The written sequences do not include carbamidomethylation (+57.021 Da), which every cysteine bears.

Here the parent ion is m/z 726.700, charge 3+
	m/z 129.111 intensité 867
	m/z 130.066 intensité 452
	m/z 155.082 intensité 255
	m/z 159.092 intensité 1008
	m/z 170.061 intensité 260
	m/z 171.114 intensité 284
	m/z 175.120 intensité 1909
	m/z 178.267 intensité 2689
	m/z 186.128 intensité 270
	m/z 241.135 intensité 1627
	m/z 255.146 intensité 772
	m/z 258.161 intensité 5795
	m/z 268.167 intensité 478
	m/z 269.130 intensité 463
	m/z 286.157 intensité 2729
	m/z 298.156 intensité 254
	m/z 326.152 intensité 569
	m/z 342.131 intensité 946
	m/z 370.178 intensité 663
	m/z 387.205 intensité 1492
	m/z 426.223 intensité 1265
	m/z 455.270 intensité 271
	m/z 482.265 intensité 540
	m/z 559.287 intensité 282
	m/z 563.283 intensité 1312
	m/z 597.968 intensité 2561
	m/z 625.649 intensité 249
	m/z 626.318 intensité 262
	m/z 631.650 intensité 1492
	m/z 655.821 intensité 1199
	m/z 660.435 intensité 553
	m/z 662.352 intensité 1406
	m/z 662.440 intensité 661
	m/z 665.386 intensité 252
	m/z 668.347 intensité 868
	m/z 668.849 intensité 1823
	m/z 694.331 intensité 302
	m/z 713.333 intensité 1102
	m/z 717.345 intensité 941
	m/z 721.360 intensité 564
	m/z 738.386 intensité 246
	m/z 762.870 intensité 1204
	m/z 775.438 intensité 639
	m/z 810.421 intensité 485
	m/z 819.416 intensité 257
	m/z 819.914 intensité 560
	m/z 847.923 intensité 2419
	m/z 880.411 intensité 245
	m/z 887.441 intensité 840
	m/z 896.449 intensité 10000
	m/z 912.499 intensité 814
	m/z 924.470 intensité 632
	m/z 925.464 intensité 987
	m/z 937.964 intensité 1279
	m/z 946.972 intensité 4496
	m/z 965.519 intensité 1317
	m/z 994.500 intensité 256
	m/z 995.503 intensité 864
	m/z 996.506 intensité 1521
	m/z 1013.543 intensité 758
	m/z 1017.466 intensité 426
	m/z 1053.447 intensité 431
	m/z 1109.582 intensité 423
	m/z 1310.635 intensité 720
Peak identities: 155.082 int. PG | 159.092 imm W | 171.114 int. GL | 175.120 y1 | 258.161 a2 | 268.167 int. PGL | 286.157 b2 | 387.205 b3 | 426.223 y4 | 482.265 int. PGLVD | 563.283 y5 | 597.968 y16³⁺ | 631.650 y17³⁺ | 655.821 y11²⁺ | 662.352 y6 | 713.333 y12²⁺ | 762.870 y13²⁺ | 775.438 y7 | 819.416 y14²⁺ | 847.923 y15²⁺ | 887.441 y16-H2O²⁺ | 896.449 y16²⁺ | 912.499 y8 | 937.964 y17-H2O²⁺ | 946.972 y17²⁺ | 996.506 y18²⁺ | 1013.543 y9 | 1310.635 y11
Possible identities:
#1 WVTPGLVDCHTHIVHGGHR [secure]
Modified residues: only the fixed ones
Explained intensity: 68%
Source protein: Imidazolonepropionase (hutI, Q2K066)
Protein positions: 76-94
Species: Rhizobium etli

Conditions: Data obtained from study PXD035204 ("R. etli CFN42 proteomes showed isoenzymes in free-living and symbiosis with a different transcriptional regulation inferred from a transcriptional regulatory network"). Sample: Rhizobium etli CFN 42. Experimental condition: strain: CFN42; material: bacteroids from root nodules; setting: symbiosis with Phaseolus vulgaris; time: 18 days post-inoculation. Digestion of the proteins employed trypsin. How were the spectra acquired? On LTQ, using HCD.